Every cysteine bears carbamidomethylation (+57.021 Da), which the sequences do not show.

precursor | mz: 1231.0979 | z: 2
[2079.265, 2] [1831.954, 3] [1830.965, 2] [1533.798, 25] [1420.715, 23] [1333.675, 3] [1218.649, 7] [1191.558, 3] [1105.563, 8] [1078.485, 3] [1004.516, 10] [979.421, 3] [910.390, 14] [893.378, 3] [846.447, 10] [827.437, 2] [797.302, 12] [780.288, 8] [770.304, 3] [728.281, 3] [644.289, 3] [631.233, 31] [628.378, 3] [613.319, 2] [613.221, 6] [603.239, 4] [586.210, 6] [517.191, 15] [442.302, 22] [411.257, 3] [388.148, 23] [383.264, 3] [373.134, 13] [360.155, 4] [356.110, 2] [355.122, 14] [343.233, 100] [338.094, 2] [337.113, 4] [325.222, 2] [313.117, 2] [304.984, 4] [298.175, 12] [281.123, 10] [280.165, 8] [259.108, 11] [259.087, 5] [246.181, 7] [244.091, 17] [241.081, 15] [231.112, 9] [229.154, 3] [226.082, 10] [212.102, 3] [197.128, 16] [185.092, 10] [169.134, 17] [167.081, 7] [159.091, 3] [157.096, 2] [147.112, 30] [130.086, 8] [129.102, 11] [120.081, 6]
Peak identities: 147.11 is y1 +K; 246.18 is y2 +V; 343.23 is y3 +P; 442.30 is y4 +V; 628.38 is y5 +W; 846.45 is y7 +SM; 1004.52 is y9 +GT; 1105.56 is y10 +T; 1218.65 is y11 +L; 1333.68 is y12 +D; 1420.72 is y13 +S; 1533.80 is y14 +I; 1830.97 is y17 +PSI; 259.11 is b2 +[Gln->pyro-Glu]-QF; 388.15 is b3 +E; 517.19 is b4 +E; 631.23 is b5 +N; 728.28 is b6 +P; 129.10 is y1-H2O; 130.09 is y1-NH3; 229.15 is y2-NH3; 325.22 is y3-H2O; 613.22 is b5-H2O; 797.30 is b7-H2O; 910.39 is b8-H2O; 231.11 is a2; 360.16 is a3; 603.24 is a5; 157.10 is int(PS-CO); 167.08 is int(PS-H2O); 169.13 is int(VP-CO); 185.09 is int(PS); 197.13 is int(VP); 212.10 is int(NP); 226.08 is int(EN-H2O); 244.09 is int(EN); 280.17 is int(PSI-H2O); 298.18 is int(PSI); 355.12 is int(EEN-H2O); 373.13 is int(EEN); 411.26 is int(PSII); 613.32 is int(PSIISD); 120.08 is F immonium; 159.09 is W immonium; 1831.95 is y17 isotope
Proposed peptide: [Gln->pyro-Glu]-QFEENPSIISDLTGTSMWVPVK [99%]
PTMs: cyclisation to pyroglutamate on the N-terminus
Molecular formula: C111H169N25O36S
Monoisotopic mass: 2460.1883 Da
Intensity explained: 87%
Cleavages seen: 17 of 21
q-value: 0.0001
Protein match: GPI inositol-deacylase (Pgap1, Q3UUQ7)
Measured neutral mass: 2460.181 Da

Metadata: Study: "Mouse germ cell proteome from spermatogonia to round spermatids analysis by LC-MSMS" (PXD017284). Taxon: Mus musculus. Conditions of this sample: material: male germ cells; fraction: fraction 3. Proteins were proteolysed with trypsin. The spectra come from Q Exactive HF, and fragmentation was by HCD.